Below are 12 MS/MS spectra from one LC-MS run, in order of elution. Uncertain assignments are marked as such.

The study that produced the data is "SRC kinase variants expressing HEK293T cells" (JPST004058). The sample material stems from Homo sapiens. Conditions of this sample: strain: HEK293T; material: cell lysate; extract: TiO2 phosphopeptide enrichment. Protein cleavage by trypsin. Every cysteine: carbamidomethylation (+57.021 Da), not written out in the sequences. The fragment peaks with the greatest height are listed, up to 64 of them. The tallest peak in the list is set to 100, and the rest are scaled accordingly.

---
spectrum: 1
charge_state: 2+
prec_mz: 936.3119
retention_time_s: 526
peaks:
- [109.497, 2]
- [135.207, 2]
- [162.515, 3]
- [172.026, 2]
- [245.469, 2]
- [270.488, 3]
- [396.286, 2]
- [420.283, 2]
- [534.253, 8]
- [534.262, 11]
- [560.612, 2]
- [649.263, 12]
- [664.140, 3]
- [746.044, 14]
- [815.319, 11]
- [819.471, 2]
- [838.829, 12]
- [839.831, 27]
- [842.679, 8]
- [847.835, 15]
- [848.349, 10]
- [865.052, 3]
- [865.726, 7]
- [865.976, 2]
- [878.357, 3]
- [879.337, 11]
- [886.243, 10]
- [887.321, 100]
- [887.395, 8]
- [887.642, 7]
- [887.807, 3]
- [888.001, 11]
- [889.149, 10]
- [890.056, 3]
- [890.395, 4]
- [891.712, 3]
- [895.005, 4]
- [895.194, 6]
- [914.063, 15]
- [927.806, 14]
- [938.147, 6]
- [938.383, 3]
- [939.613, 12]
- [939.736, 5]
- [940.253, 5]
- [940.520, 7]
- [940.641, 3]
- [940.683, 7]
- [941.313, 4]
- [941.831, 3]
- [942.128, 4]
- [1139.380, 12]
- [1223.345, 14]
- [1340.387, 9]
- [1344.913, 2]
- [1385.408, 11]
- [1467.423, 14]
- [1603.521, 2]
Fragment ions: 649.263 y5, 1223.345 b9, 1467.423 b11, 941.313 y7-H2O, 815.319 b7-H3PO4, 887.321 precursor-H3PO4^2+, 927.806 precursor-NH3^2+
Proposed peptides:
  RSEDES(ph)ET(ph)EDEEEK, very low
  RS(ph)EDESET(ph)EDEEEK, very low
These differ only in where the modification sits.

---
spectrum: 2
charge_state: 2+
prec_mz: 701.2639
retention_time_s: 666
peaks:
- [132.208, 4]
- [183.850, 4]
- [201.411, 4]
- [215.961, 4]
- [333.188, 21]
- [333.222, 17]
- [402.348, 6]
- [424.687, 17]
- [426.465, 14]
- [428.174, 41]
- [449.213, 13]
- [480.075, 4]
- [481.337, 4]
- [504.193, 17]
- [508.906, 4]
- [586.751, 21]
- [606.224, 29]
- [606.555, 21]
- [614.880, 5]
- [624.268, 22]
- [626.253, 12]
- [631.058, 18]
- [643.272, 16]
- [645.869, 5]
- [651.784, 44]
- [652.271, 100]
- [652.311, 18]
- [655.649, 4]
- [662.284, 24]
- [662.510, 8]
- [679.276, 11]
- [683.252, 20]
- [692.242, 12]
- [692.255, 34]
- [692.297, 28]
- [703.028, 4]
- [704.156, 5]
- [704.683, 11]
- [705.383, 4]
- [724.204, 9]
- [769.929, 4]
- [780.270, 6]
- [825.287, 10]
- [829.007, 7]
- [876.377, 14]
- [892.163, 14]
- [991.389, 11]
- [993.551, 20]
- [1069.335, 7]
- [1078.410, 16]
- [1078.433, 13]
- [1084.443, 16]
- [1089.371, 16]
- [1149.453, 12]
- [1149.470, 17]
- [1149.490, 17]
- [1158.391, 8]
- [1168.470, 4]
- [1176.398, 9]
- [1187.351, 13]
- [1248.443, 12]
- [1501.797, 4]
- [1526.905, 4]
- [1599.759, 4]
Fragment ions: 333.188 y3, 1089.371 y9, 1176.398 y10, 428.174 b5, 1069.335 b10, 876.377 y8-H3PO4, 991.389 y9-H3PO4, 1078.433 y10-H3PO4, 1158.391 y10-H2O, 1149.470 y11-H3PO4, 652.271 precursor-H3PO4^2+, 692.255 precursor-H2O^2+
Proposed peptides:
  GPASDS(ph)ETEDASR, moderate
  GPASDSET(ph)EDASR, very low
These differ only in where the modification sits.

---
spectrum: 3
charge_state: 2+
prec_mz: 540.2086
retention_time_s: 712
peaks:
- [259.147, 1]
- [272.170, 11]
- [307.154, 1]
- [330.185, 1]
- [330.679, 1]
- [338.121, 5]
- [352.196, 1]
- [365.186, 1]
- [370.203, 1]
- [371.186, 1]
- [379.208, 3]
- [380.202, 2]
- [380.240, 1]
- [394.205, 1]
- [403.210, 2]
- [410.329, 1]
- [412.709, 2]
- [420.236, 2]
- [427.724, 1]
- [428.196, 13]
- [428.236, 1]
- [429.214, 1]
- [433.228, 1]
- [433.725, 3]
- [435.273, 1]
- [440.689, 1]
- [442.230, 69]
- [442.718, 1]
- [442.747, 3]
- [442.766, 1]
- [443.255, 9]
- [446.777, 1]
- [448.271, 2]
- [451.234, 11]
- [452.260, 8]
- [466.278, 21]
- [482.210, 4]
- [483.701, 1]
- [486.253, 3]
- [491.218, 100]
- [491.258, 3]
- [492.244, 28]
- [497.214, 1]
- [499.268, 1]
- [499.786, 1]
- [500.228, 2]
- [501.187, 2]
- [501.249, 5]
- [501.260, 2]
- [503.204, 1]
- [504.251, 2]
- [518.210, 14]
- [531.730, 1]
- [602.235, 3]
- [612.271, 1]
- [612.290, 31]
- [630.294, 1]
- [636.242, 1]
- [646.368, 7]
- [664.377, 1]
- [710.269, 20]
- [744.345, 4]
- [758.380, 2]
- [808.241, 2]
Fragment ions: 272.170 y2, 602.235 y4, 428.196 y6^2+, 808.241 b6, 504.251 y4-H3PO4, 330.679 y5-H3PO4^2+, 379.208 y6-H3PO4^2+, 380.202 b4-H3PO4, 710.269 b6-H3PO4, 491.218 precursor-H3PO4^2+
Proposed peptides:
  GS(ph)PRYS(ph)PR, high

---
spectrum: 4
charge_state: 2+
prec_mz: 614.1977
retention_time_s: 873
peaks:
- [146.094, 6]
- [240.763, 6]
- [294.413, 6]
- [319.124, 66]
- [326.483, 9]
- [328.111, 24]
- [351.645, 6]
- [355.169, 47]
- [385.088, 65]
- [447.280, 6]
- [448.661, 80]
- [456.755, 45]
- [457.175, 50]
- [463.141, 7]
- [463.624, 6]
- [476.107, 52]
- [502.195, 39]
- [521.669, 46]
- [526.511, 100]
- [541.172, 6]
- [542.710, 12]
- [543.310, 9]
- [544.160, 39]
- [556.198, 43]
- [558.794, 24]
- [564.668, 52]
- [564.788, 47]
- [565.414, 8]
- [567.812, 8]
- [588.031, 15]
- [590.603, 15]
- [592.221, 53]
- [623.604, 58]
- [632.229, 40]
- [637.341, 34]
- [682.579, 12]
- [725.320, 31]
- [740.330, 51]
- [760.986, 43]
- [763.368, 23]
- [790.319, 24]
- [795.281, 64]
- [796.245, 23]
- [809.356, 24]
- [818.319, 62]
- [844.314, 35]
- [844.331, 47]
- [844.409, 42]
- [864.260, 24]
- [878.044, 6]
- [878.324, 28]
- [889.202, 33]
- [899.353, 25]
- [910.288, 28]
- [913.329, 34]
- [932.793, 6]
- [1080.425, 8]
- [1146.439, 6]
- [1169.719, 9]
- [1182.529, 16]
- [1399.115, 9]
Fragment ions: 632.229 y5, 844.314 y7, 864.260 b7, 913.329 y8-H3PO4, 457.175 y8-H3PO4^2+
Proposed peptides:
  TDS(ph)PDMHEDT, high

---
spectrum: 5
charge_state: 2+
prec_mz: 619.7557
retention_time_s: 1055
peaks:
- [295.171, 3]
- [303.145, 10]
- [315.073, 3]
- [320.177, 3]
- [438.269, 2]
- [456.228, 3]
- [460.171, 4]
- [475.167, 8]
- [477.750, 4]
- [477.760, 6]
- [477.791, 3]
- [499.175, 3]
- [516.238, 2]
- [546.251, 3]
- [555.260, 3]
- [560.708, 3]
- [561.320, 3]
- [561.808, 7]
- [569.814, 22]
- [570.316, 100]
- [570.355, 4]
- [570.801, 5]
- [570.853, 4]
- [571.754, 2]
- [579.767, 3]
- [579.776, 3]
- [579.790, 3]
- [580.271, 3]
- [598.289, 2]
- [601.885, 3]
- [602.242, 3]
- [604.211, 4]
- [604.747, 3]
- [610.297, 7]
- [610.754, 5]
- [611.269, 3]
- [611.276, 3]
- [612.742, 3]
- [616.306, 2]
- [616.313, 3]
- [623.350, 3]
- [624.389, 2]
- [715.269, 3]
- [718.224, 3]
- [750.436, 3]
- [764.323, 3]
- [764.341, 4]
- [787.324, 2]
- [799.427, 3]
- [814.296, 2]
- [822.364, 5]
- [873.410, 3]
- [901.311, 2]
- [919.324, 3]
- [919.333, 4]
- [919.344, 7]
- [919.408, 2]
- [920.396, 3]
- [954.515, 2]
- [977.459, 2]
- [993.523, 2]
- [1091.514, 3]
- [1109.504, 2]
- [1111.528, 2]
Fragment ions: 475.167 y3, 604.211 y4, 919.333 y7, 460.171 y7^2+, 320.177 b2, 764.341 b6, 718.224 y5-NH3, 901.311 y7-H2O, 303.145 b2-NH3, 610.754 precursor-H2O^2+
Proposed peptides:
  YRPSMEGY(ph)R, high

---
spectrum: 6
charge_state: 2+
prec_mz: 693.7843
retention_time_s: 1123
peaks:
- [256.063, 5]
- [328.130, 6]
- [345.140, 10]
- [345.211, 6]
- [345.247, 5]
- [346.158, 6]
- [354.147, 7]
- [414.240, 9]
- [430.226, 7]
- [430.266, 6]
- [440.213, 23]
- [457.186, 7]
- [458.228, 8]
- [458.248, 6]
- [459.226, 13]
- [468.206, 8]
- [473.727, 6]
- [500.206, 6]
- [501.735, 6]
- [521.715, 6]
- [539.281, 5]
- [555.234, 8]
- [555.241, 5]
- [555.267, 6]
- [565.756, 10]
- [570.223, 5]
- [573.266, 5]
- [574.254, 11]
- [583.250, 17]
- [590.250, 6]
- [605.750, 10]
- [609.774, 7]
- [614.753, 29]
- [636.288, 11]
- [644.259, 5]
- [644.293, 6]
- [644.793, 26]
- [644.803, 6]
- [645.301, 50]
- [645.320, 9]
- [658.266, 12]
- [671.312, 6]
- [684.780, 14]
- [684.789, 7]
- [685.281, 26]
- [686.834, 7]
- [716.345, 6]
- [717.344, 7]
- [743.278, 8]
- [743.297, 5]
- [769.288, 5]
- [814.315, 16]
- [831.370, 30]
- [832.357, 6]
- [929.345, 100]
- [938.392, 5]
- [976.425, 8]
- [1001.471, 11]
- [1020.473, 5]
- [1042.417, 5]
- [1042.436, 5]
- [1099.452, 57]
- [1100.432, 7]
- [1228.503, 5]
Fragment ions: 345.211 y3, 583.250 y5, 743.278 y6, 814.315 y7, 929.345 y8, 1042.436 y9, 521.715 y9^2+, 1099.452 y10, 1228.503 y11, 614.753 y11^2+, 658.266 y12^2+, 345.140 b4, 458.228 b5, 644.293 b7, 414.240 y4-H3PO4, 645.301 y6-H3PO4, 716.345 y7-H3PO4, 831.370 y8-H3PO4, 1001.471 y10-H3PO4, 565.756 y11-H3PO4^2+, 605.750 y11-H2O^2+, 440.213 b5-H2O, 555.241 b6-H2O, 644.793 precursor-H3PO4^2+, 684.780 precursor-H2O^2+, 685.281 precursor-NH3^2+
Proposed peptides:
  ASEGLDACAS(ph)PTK, high
  ASEGLDACASPT(ph)K, very low
These differ only in where the modification sits.

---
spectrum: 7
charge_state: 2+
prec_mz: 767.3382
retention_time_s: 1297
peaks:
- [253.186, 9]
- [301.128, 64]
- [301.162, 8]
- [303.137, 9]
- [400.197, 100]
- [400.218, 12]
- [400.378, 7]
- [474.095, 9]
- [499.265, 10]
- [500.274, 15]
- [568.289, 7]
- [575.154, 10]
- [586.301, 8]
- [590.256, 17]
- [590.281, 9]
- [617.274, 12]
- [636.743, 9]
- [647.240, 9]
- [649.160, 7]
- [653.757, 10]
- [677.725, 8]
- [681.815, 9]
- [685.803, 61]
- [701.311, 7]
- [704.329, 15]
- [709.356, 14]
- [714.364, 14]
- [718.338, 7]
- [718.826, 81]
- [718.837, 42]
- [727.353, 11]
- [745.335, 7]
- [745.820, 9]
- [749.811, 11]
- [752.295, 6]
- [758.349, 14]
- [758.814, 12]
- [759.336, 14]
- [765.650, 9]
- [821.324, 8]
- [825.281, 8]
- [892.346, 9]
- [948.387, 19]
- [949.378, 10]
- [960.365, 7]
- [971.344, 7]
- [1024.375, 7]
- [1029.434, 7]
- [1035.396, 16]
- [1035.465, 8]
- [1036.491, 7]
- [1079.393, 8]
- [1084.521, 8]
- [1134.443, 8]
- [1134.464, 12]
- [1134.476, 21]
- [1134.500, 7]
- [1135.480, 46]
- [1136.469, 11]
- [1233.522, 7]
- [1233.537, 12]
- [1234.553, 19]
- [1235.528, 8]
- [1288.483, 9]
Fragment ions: 590.256 y4, 948.387 y8, 1035.396 y9, 1134.476 y10, 1233.537 y11, 617.274 y11^2+, 685.803 y12^2+, 301.128 b2, 400.197 b3, 499.265 b4, 586.301 b5, 714.364 b7, 1288.483 b11, 568.289 b5-H2O, 718.338 precursor-H3PO4^2+, 758.814 precursor-NH3^2+
Proposed peptides:
  YHVVSGADDY(ph)TVK, very high

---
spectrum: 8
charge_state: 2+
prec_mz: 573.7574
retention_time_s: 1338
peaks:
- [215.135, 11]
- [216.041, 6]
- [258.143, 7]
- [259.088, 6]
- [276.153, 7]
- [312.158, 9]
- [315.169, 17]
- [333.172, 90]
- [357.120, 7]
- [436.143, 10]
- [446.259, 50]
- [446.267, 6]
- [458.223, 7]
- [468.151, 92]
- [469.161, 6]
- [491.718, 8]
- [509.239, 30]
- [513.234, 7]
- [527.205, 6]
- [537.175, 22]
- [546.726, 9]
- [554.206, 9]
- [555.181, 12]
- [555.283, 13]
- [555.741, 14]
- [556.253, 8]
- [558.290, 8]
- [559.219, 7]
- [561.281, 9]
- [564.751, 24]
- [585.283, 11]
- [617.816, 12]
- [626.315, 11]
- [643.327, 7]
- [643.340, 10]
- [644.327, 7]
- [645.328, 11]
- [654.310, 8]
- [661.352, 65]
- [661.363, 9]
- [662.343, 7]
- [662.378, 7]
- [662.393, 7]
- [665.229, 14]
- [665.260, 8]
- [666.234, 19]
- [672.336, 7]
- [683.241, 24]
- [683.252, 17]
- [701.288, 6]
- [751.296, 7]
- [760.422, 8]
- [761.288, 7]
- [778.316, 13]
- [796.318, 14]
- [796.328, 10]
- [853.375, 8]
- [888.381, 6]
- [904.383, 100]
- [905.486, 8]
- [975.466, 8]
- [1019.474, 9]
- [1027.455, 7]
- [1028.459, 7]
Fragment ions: 276.153 y2, 333.172 y3, 446.259 y4, 661.352 y6, 904.383 y7, 509.239 y8^2+, 258.143 y2-H2O, 315.169 y3-H2O, 643.340 y6-H2O, 644.327 y6-NH3, 468.151 b3-H2O, 555.181 b4-H2O, 683.241 b5-H2O, 796.328 b6-H2O, 215.135 a2, 564.751 precursor-H2O^2+, 357.120 int LY(ph), 216.041 Imm-Y(ph)
Proposed peptides:
  ELY(ph)SQLGEK, very high

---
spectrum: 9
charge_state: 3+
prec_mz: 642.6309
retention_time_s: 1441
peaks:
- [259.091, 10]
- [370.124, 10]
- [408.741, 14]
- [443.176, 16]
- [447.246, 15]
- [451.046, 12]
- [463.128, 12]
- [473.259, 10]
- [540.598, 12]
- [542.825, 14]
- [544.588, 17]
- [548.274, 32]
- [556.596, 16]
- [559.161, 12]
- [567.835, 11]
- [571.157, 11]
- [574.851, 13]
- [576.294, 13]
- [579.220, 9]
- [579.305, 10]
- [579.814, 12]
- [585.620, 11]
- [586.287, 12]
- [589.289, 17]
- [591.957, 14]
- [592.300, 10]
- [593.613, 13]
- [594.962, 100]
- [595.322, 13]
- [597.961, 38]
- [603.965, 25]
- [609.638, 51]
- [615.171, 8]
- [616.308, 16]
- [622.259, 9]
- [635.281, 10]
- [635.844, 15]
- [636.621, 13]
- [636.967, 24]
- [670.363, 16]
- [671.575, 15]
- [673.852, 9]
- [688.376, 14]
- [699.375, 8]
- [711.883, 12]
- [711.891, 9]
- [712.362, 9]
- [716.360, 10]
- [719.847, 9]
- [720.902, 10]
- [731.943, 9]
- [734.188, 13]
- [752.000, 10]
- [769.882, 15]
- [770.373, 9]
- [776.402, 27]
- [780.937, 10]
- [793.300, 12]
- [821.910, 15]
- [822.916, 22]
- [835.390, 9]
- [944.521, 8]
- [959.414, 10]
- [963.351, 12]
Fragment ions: 579.305 y11^2+, 635.844 y12^2+, 769.882 y14^2+, 259.091 b2, 670.363 y13-H3PO4^2+, 720.902 y14-H3PO4^2+, 370.124 b3-H2O, 636.621 precursor-H2O^3+
Proposed peptides:
  EEETS(ph)IDVAGKPNEVTK, low
  EEETSIDVAGKPNEVT(ph)K, very low
These differ only in where the modification sits.

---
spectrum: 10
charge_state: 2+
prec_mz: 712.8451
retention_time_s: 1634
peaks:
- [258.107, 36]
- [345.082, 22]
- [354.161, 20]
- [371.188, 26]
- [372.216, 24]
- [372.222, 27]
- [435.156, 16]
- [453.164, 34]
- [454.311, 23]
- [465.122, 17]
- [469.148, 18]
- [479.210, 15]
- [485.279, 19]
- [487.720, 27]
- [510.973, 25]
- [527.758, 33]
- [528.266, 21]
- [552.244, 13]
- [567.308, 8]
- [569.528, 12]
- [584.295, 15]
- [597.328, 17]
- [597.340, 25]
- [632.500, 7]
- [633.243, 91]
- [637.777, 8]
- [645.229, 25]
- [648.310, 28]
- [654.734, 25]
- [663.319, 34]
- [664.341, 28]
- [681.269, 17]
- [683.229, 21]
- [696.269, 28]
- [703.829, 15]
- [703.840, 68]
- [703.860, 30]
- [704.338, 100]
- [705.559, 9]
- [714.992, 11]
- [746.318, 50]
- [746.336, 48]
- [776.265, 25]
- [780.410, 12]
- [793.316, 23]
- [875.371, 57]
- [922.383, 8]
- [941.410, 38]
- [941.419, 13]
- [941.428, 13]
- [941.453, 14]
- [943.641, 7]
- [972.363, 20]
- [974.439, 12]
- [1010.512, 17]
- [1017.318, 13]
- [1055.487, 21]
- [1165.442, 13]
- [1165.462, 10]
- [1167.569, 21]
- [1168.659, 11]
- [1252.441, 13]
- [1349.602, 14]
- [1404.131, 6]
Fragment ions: 372.222 y3, 597.340 y5, 941.410 y7, 527.758 y8^2+, 1167.569 y9, 584.295 y9^2+, 258.107 b2, 371.188 b3, 354.161 b3-NH3, 567.308 b5-H2O, 703.840 precursor-H2O^2+, 704.338 precursor-NH3^2+, 469.148 int Y(ph)PQ
Proposed peptides:
  QELITY(ph)PQPQK, moderate
  QELIT(ph)YPQPQK, very low
These differ only in where the modification sits.

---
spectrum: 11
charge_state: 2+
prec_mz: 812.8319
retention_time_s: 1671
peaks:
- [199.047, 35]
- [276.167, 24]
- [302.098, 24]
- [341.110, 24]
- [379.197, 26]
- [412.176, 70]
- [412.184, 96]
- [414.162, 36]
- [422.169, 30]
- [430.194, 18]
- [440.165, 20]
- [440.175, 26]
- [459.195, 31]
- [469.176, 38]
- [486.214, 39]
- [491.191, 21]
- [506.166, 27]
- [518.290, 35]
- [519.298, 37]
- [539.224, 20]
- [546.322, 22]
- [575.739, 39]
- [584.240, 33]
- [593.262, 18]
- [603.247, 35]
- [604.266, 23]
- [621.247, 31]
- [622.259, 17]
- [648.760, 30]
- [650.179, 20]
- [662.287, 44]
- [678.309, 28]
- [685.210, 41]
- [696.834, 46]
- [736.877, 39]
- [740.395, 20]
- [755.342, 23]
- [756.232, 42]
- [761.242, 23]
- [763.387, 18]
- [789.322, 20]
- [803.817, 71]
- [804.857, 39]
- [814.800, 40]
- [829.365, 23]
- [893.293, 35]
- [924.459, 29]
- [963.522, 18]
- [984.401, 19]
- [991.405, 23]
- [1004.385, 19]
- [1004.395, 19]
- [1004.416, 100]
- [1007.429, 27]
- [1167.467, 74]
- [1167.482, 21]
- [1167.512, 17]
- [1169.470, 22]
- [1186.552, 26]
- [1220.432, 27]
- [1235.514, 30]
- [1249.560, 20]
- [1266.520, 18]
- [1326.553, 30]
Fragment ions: 276.167 y2, 518.290 y4, 1004.416 y7, 1167.467 y8, 584.240 y8^2+, 1266.520 y9, 662.287 y10^2+, 302.098 b3, 621.247 b6, 1220.432 b10, 341.110 b4-H2O, 440.175 b5-H2O, 603.247 b6-H2O, 803.817 precursor-H2O^2+, 506.166 int VYY(ph)
Proposed peptides:
  EGDGVYY(ph)NELETR, very high

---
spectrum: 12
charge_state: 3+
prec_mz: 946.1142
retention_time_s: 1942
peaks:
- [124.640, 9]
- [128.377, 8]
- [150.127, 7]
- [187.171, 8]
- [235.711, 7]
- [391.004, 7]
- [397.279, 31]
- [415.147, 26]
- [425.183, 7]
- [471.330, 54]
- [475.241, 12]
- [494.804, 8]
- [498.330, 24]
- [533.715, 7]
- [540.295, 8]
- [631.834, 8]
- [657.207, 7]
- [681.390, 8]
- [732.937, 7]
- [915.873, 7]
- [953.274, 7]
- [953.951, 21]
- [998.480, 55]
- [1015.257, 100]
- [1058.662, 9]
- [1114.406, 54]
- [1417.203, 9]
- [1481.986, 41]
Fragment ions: 425.183 y3, 397.279 b4, 498.330 b5
Proposed peptides:
  LLGLTPPEGGAGDRSEEEASSTEKPT(ph)K, very low
  LLGLTPPEGGAGDRSEEEAS(ph)STEKPTK, very low
  LLGLTPPEGGAGDRSEEEASS(ph)TEKPTK, very low
  LLGLTPPEGGAGDRS(ph)EEEASSTEKPTK, very low
These differ only in where the modification sits.